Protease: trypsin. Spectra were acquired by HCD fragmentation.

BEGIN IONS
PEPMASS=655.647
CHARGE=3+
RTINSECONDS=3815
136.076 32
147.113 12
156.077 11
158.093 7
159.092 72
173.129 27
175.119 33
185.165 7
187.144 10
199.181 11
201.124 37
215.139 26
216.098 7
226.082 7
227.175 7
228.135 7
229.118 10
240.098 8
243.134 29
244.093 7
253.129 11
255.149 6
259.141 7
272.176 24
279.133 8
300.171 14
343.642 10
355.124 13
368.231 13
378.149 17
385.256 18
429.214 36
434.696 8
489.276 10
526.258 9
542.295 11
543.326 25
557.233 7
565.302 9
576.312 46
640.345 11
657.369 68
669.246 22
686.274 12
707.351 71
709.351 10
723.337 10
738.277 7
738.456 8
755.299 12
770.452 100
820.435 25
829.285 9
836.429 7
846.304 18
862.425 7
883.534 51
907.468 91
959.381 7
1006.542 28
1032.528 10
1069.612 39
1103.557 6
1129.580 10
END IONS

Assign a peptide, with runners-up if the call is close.
QQDANEC[+57.0215]LVSIMSNVTR
Reliability: 99%
Also possible: -

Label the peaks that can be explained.
175.119 -> y_1, 489.276 -> y_4, 576.312 -> y_5, 707.351 -> y_6, 820.435 -> y_7, 907.468 -> y_8, 1006.542 -> y_9, 557.233 -> b_5, 686.274 -> b_6, 846.304 -> b_7, 959.381 -> b_8, 158.093 -> y_1-NH3, 259.141 -> y_2-NH3, 240.098 -> b_2-NH3, 355.124 -> b_3-NH3, 669.246 -> b_6-NH3, 829.285 -> b_7-NH3
Another precursor seems to contribute: LEWLLNGTPLR [z=2] - 243.134 -> b_2, 385.256 -> y_3, 429.214 -> b_3, 542.295 -> b_4, 543.326 -> y_5, 657.369 -> y_6, 770.452 -> y_7, 883.534 -> y_8, 1069.612 -> y_9